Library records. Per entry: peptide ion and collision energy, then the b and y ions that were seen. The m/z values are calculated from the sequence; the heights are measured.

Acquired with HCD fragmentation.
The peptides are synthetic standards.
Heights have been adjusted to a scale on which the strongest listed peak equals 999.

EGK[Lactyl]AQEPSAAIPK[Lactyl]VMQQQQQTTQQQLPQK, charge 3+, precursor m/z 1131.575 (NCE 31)
picco 138.089: 1 <y2++> | picco 147.113: 30 <y1> | picco 243.158: 1 <y4++>
picco 275.171: 27 <y2> | picco 358.167: 12 <b6++> | picco 372.224: 999 <y3>
picco 387.187: 89 <b3> | picco 435.246: 2 <y7++> | picco 458.225: 41 <b4>
picco 485.308: 186 <y4> | picco 577.788: 18 <b11++> | picco 586.283: 60 <b5>
picco 600.323: 15 <y10++> | picco 613.367: 96 <y5> | picco 626.314: 10 <b12++>
picco 664.352: 5 <y11++> | picco 715.326: 275 <b6> | picco 728.381: 7 <y12++>
picco 741.425: 78 <y6> | picco 792.410: 8 <y13++> | picco 869.484: 36 <y7>
picco 899.411: 14 <b8> | picco 969.485: 3 <b17++> | picco 970.448: 47 <b9>
picco 970.532: 66 <y8> | picco 1033.515: 16 <b18++> | picco 1041.485: 150 <b10>
picco 1071.579: 77 <y9> | picco 1097.544: 6 <b19++> | picco 1120.079: 193 <y18++>
picco 1154.569: 221 <b11> | picco 1161.573: 2 <b20++> | picco 1176.621: 7 <y19++>
picco 1199.638: 92 <y10> | picco 1212.139: 8 <y20++> | picco 1327.696: 47 <y11>
picco 1339.700: 24 <y23++> | picco 1451.738: 5 <b13> | picco 1454.709: 3 <b25++>
picco 1455.755: 26 <y12> | picco 1468.251: 3 <y25++> | picco 1550.806: 13 <b14>
picco 1583.814: 32 <y13> | picco 1711.872: 7 <y14> | picco 1842.913: 2 <y15>

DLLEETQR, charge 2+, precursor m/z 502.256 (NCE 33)
picco 175.119: 272 <y1> | picco 229.118: 499 <b2> | picco 303.178: 43 <y2>
picco 342.202: 26 <b3> | picco 404.225: 215 <y3> | picco 533.268: 517 <y4>
picco 662.310: 999 <y5> | picco 775.394: 789 <y6>

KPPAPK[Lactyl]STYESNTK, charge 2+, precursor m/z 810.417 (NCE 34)
picco 147.113: 159 <y1> | picco 226.155: 177 <b2> | picco 248.160: 195 <y2>
picco 362.203: 102 <y3> | picco 394.245: 105 <b4> | picco 449.235: 167 <y4>
picco 578.278: 45 <y5> | picco 613.799: 327 <y10++> | picco 649.317: 107 <y11++>
picco 697.844: 118 <y12++> | picco 737.365: 77 <b13++> | picco 741.341: 52 <y6>
picco 746.370: 999 <y13++> | picco 879.493: 47 <b8> | picco 929.421: 145 <y8>
picco 1042.557: 52 <b9> | picco 1171.599: 67 <b10> | picco 1226.590: 442 <y10>
picco 1297.627: 112 <y11> | picco 1372.674: 70 <b12> | picco 1394.680: 499 <y12>
picco 1491.733: 48 <y13>

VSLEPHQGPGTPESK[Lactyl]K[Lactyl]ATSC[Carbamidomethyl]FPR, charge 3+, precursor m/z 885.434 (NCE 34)
picco 175.119: 392 <y1> | picco 187.108: 128 <b2> | picco 272.172: 570 <y2>
picco 419.240: 178 <y3> | picco 429.234: 135 <b4> | picco 663.346: 100 <b6>
picco 791.405: 260 <b7> | picco 848.426: 270 <b8> | picco 1002.500: 93 <b10>
picco 1038.516: 999 <b19++> | picco 1103.548: 322 <b11> | picco 1329.643: 93 <b13>
picco 1416.675: 147 <b14>

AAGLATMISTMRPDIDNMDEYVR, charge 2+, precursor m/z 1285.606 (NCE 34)
picco 175.119: 622 <y1> | picco 200.103: 223 <b3> | picco 313.187: 113 <b4>
picco 384.224: 79 <b5> | picco 437.251: 411 <y3> | picco 485.272: 118 <b6>
picco 566.293: 999 <y4> | picco 616.312: 107 <b7> | picco 729.396: 80 <b8>
picco 926.404: 962 <y7> | picco 977.953: 51 <y16++> | picco 1041.431: 137 <y8>
picco 1154.515: 522 <y9> | picco 1204.618: 177 <b12> | picco 1366.594: 409 <y11>
picco 1416.697: 545 <b14> | picco 1644.808: 592 <b16>

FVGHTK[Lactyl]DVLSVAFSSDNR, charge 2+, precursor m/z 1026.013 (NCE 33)
picco 175.119: 197 <y1> | picco 247.144: 59 <b2> | picco 289.162: 999 <y2>
picco 404.189: 43 <y3> | picco 441.224: 308 <b4> | picco 491.221: 122 <y4>
picco 542.272: 195 <b5> | picco 578.253: 213 <y5> | picco 725.321: 245 <y6>
picco 742.388: 97 <b6> | picco 796.358: 463 <y7> | picco 857.415: 321 <b7>
picco 874.434: 175 <y15++> | picco 895.427: 222 <y8> | picco 902.945: 121 <y16++>
picco 952.479: 43 <y17++> | picco 956.484: 207 <b8> | picco 982.459: 682 <y9>
picco 1069.568: 145 <b9> | picco 1095.543: 571 <y10> | picco 1194.611: 441 <y11>
picco 1309.638: 433 <y12> | picco 1509.754: 471 <y13> | picco 1610.802: 562 <y14>
picco 1804.882: 71 <y16>

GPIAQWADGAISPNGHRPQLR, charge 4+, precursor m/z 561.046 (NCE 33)
picco 155.081: 168 <b2> | picco 175.119: 126 <y1> | picco 268.166: 76 <b3>
picco 288.203: 21 <y2> | picco 339.203: 59 <b4> | picco 358.869: 128 <y9+++>
picco 387.879: 42 <y10+++> | picco 432.252: 49 <y7++> | picco 449.253: 17 <y12+++>
picco 467.261: 62 <b5> | picco 468.260: 16 <y13+++> | picco 489.273: 89 <y8++>
picco 513.314: 85 <y4> | picco 537.799: 653 <y9++> | picco 581.315: 999 <y10++>
picco 637.857: 492 <y11++> | picco 653.341: 77 <b6> | picco 673.376: 78 <y12++>
picco 701.887: 293 <y13++> | picco 724.378: 21 <b7> | picco 794.919: 113 <y15++>
picco 839.405: 16 <b8> | picco 887.958: 39 <y16++> | picco 896.426: 84 <b9>
picco 967.463: 98 <b10> | picco 987.506: 16 <y18++>

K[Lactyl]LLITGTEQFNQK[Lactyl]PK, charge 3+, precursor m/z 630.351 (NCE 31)
picco 147.113: 933 <y1> | picco 244.166: 714 <y2> | picco 314.207: 786 <b2>
picco 321.215: 65 <b5++> | picco 400.250: 101 <b7++> | picco 417.229: 132 <y6++>
picco 427.292: 999 <b3> | picco 444.282: 373 <y3> | picco 540.376: 276 <b4>
picco 572.340: 283 <y4> | picco 602.335: 158 <b10++> | picco 641.423: 251 <b5>
picco 675.338: 24 <y11++> | picco 686.383: 659 <y5> | picco 698.445: 51 <b6>
picco 723.385: 31 <b12++> | picco 799.492: 99 <b7> | picco 833.452: 917 <y6>
picco 961.510: 206 <y7> | picco 1090.553: 154 <y8>

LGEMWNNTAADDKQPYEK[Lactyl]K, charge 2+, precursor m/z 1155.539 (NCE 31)
picco 147.113: 99 <y1> | picco 171.113: 47 <b2> | picco 300.155: 218 <b3>
picco 347.229: 473 <y2> | picco 431.196: 24 <b4> | picco 476.271: 144 <y3>
picco 617.275: 48 <b5> | picco 639.335: 22 <y4> | picco 731.318: 15 <b6>
picco 736.388: 999 <y5> | picco 845.361: 96 <b7> | picco 847.405: 208 <y14++>
picco 864.446: 35 <y6> | picco 940.445: 122 <y15++> | picco 992.541: 43 <y7>
picco 1005.965: 180 <y16++> | picco 1107.568: 123 <y8> | picco 1222.595: 139 <y9>
picco 1293.632: 35 <y10> | picco 1364.669: 166 <y11> | picco 1446.632: 107 <b13>
picco 1465.717: 155 <y12> | picco 1574.690: 88 <b14> | picco 1579.760: 112 <y13>
picco 1693.803: 82 <y14>

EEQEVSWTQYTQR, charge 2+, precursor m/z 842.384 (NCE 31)
picco 175.119: 185 <y1> | picco 259.092: 157 <b2> | picco 303.178: 83 <y2>
picco 387.151: 164 <b3> | picco 404.225: 170 <y3> | picco 491.741: 6 <y7++>
picco 516.194: 181 <b4> | picco 567.289: 164 <y4> | picco 615.262: 31 <b5>
picco 649.312: 3 <y10++> | picco 695.347: 249 <y5> | picco 702.294: 17 <b6>
picco 713.341: 22 <y11++> | picco 796.395: 526 <y6> | picco 888.373: 2 <b7>
picco 982.474: 326 <y7> | picco 989.421: 8 <b8> | picco 1069.506: 999 <y8>
picco 1168.575: 354 <y9> | picco 1297.617: 197 <y10> | picco 1425.676: 72 <y11>

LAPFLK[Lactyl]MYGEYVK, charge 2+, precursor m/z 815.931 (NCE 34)
picco 147.113: 723 <y1> | picco 185.128: 160 <b2> | picco 246.181: 229 <y2>
picco 282.181: 141 <b3> | picco 409.245: 204 <y3> | picco 429.250: 66 <b4>
picco 538.287: 157 <y4> | picco 595.309: 431 <y5> | picco 601.810: 84 <y9++>
picco 723.870: 413 <y11++> | picco 758.372: 638 <y6> | picco 759.389: 163 <y12++>
picco 873.490: 246 <b7> | picco 889.412: 999 <y7> | picco 1089.529: 929 <y8>
picco 1202.613: 852 <y9> | picco 1349.681: 338 <y10> | picco 1446.734: 251 <y11>

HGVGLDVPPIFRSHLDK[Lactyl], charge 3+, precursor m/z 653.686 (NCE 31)
picco 110.071: 999 <y1++> | picco 195.088: 947 <b2> | picco 290.148: 1 <b6++>
picco 294.156: 536 <b3> | picco 334.161: 4 <y2> | picco 339.682: 9 <b7++>
picco 351.178: 118 <b4> | picco 388.208: 27 <b8++> | picco 436.735: 10 <b9++>
picco 447.245: 2 <y3> | picco 464.262: 190 <b5> | picco 566.811: 7 <b11++>
picco 579.289: 297 <b6> | picco 641.351: 8 <y10++> | picco 644.862: 366 <b12++>
picco 678.357: 266 <b7> | picco 748.399: 5 <y12++> | picco 775.410: 15 <b8>
picco 872.462: 9 <b9> | picco 985.547: 24 <b10> | picco 1132.615: 21 <b11>
picco 1380.763: 3 <y11>